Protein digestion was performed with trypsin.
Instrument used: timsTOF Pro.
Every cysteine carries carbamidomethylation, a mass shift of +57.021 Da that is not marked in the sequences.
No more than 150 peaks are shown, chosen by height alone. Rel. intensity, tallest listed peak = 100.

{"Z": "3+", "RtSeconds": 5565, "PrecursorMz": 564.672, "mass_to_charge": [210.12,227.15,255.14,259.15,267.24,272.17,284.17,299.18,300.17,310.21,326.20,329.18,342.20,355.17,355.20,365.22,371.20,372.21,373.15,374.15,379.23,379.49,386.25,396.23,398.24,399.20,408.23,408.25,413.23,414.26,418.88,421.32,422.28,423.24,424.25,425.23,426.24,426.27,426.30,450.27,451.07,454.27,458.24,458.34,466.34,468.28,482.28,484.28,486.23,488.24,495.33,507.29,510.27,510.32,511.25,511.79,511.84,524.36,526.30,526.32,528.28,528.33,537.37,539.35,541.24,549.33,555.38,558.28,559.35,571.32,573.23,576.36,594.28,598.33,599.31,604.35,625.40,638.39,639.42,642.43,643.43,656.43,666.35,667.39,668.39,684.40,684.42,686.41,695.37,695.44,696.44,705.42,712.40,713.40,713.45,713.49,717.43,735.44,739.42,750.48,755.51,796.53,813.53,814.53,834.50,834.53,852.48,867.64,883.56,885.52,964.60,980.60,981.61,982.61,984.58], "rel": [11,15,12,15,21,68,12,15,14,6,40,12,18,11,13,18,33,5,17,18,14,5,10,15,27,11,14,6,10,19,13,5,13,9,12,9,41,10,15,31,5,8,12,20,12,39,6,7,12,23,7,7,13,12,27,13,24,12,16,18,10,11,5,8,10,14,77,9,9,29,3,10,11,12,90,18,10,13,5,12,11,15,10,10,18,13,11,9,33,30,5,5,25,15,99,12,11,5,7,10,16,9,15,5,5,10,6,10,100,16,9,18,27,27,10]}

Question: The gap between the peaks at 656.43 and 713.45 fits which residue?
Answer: The interval measures 57.02 and matches glycine (G), residue mass 57.02.

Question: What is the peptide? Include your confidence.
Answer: WILDALPAVGTPVIVK [0.99]

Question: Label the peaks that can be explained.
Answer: a2 = 272.17; b2 = 300.17; AVGT internal = 329.18; VGTP internal = 355.20; PAVGT internal = 426.24; y4 = 458.34; b4-H2O = 510.27; b4 = 528.28; y5 = 555.38; a5 = 571.32; b5 = 599.31; y6 = 656.43; y7-H2O = 695.44; y7-H2O isotope = 696.44; b6 = 712.40; b6 isotope = 713.40; y7 = 713.45; y9 = 883.56; y10 = 980.60